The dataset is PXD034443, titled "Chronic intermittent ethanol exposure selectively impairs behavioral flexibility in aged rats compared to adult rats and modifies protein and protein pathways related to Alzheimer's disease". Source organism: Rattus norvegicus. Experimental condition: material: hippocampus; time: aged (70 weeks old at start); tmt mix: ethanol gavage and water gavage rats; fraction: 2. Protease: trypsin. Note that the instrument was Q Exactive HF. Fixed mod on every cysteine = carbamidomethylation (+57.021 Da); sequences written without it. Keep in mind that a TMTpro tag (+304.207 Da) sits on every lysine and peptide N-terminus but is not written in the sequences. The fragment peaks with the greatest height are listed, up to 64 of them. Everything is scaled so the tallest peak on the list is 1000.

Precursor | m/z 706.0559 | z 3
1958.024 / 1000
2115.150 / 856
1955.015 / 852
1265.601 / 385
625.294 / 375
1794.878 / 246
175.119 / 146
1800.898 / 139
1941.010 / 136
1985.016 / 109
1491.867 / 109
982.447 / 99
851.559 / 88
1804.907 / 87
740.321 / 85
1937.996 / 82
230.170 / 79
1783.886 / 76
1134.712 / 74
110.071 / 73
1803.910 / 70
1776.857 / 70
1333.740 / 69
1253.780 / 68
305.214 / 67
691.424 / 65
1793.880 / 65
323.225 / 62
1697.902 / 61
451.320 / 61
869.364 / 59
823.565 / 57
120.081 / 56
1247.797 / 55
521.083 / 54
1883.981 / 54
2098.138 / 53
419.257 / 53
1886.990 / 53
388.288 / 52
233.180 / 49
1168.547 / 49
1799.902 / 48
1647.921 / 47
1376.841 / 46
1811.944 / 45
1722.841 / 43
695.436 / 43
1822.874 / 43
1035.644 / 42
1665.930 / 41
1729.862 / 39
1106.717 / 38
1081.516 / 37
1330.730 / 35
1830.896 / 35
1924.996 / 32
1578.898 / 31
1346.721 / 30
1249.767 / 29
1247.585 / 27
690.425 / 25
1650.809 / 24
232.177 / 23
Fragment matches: 175.119: y1+ +R | 625.294: y5+ | 740.321: y6+ +D | 869.364: y7+ +E | 982.447: y8+ +L | 1081.516: y9+ +V | 1168.547: y10+ +S | 1265.601: y11+ +P | 1697.902: y12+ +K | 419.257: b1+ +N | 851.559: b2+ +K | 1035.644: b4+ +PS | 1134.712: b5+ +V | 1247.797: b6+ +L | 1376.841: b7+ +E | 1491.867: b8+ +D | 1578.898: b9+ +S | 1665.930: b10+ +S | 1247.585: y11-H2O+ | 1647.921: b10-H2O+ | 823.565: a2+ | 1106.717: a5+ | 120.081: immonium F | 305.214: tag ion
Matches:
1. NKPSVLEDSSFER - 0.99
Monoisotopic mass: 2115.1457 Da
Precursor mass error: +0.1 ppm
Matched intensity: 30%
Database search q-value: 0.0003
Measured neutral mass: 2115.146 Da
Order not fixed by the main ion series: F11-E12